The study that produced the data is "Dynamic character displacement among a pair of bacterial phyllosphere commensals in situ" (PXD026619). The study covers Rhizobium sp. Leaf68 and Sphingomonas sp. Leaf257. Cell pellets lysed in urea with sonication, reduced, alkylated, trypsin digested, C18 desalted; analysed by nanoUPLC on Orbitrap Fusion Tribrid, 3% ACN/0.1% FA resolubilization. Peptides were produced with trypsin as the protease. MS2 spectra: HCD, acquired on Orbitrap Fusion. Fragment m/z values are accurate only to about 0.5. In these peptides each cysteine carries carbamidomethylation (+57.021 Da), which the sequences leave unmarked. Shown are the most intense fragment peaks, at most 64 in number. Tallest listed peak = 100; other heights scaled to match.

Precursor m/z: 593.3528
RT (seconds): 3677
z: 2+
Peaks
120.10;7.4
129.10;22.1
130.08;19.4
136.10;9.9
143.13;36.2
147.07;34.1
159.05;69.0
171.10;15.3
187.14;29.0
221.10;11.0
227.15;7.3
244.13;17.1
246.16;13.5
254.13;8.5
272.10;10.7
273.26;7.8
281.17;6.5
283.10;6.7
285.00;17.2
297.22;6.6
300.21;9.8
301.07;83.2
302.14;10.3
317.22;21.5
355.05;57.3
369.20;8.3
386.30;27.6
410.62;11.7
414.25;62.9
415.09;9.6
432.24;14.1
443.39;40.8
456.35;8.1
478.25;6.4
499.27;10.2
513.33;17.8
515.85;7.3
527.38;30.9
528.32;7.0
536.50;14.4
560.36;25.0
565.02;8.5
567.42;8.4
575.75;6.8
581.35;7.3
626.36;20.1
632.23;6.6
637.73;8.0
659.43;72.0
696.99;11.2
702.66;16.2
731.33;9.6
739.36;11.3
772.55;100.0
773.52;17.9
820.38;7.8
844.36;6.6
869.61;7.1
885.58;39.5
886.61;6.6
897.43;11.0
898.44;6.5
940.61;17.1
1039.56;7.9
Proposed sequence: GGWLIVKDAVK
Match probability: 99%
Modifications: none
Theoretical neutral mass: 1184.6917 Da
Backbone bonds with an ion: 10 of 10
From protein: 50S ribosomal protein L3 (rplC, A0ABU5LVA5)
Measured neutral mass: 1184.691 Da
Annotation:
129.10 → y1-H2O
147.07 → y1
159.05 → Imm-W
246.16 → y2
283.10 → b3-H2O
300.21 → y3-NH3
301.07 → b3
317.22 → y3
386.30 → a4
414.25 → b4
415.09 → b4 isotope
432.24 → y4
443.39 → y8++
527.38 → b5
528.32 → b5 isotope
536.50 → y9++
560.36 → y5
565.02 → y10++
626.36 → b6
659.43 → y6
772.55 → y7
773.52 → y7 isotope
869.61 → b8
885.58 → y8
886.61 → y8 isotope
940.61 → b9
1039.56 → b10